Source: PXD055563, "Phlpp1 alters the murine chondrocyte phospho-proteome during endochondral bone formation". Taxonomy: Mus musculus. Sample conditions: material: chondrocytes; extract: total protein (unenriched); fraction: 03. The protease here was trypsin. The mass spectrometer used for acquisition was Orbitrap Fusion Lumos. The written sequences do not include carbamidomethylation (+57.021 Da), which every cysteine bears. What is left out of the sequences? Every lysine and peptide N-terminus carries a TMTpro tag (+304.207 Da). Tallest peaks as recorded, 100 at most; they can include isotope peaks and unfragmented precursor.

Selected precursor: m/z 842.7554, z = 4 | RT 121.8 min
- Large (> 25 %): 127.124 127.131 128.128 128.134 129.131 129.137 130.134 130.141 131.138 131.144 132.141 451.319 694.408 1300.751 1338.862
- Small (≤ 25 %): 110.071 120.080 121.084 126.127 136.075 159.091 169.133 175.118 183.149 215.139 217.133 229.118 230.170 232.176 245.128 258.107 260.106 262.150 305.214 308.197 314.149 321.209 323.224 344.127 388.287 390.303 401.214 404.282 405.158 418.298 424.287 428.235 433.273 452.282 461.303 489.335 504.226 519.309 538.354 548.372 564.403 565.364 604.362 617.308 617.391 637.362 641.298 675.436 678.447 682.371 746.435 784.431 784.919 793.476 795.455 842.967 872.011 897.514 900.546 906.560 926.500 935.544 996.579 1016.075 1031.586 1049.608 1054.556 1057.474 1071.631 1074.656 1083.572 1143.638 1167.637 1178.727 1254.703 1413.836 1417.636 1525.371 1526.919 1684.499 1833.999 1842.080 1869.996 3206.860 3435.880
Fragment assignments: 175.118 y1, 401.214 y3, 1074.656 y6, 1300.751 y8, 1413.836 y9, 1526.919 y10, 452.282 b1, 565.364 b2, 694.408 b3, 793.476 b4, 906.560 b5, 1338.862 b6, 872.011 b9(2+), 1842.080 b10, 424.287 a1, 1684.499 parent(2+), 405.158 PFC internal, 504.226 PFCV internal, 617.308 PFCVI internal, 900.546 PEIQK internal, 120.080 imm(F), 305.214 intact tag, 126.127 tag reporter, 127.124 tag reporter, 127.131 tag reporter, 128.128 tag reporter, 128.134 tag reporter, 129.131 tag reporter, 129.137 tag reporter, 130.134 tag reporter, 130.141 tag reporter, 131.138 tag reporter, 131.144 tag reporter, 132.141 tag reporter, 121.084 imm(F) iso1
Ranking:
* FLEVIKPFCVILPEIQKPER: 99%
Elemental formula: C140[13C]21H262N30[15N]6O38S
Precursor mass error: +0.1 ppm
Explained intensity: 66%
Cleavages seen: 13 of 19
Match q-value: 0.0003
Protein match: Protein transport protein Sec61 subunit alpha isoform 1 (Sec61a1, P61620)
Organism: Mus musculus
Observed mass: 3366.992 Da